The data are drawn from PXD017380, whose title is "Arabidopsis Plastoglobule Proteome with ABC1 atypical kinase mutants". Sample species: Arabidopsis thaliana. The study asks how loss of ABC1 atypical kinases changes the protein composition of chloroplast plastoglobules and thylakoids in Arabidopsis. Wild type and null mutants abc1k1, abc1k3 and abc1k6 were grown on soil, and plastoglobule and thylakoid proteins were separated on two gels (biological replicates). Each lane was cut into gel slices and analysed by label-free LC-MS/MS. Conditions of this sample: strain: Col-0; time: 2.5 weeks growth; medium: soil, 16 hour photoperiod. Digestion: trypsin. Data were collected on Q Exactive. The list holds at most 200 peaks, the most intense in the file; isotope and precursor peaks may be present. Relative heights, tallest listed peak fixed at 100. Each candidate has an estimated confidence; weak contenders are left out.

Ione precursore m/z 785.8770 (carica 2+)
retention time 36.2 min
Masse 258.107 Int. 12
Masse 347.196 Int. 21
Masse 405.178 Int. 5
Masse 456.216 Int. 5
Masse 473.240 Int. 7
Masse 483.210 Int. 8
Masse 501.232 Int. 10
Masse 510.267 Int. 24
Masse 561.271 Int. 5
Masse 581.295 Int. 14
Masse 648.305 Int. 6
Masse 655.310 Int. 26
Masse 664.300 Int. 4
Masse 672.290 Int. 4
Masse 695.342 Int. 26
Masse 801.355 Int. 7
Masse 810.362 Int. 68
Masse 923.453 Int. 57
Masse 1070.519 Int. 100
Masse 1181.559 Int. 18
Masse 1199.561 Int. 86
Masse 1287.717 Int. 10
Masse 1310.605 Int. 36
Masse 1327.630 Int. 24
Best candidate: SGVQEFIDNAYAEK
Probability correct: 0.99
Modifications: none
Chemical formula: C69H103N17O25
Calculated monoisotopic mass: 1569.7311 Da
Explained intensity: 91%
Cleavages seen: 9 of 13
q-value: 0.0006
Precursor neutral mass: 1569.739 Da
Residues whose order the peaks leave open: S1-V3, A12-K14
Annotated peaks: 347.196 is y3 | 405.178 is internal-QEF | 473.240 is a5 | 501.232 is b5 | 510.267 is y4 | 581.295 is y5 | 648.305 is b6 | 655.310 is y11-H2O 2+ | 664.300 is y11 2+ | 695.342 is y6 | 810.362 is y7 | 923.453 is y8 | 1070.519 is y9 | 1181.559 is y10-H2O | 1199.561 is y10 | 1310.605 is y11-NH3 | 1327.630 is y11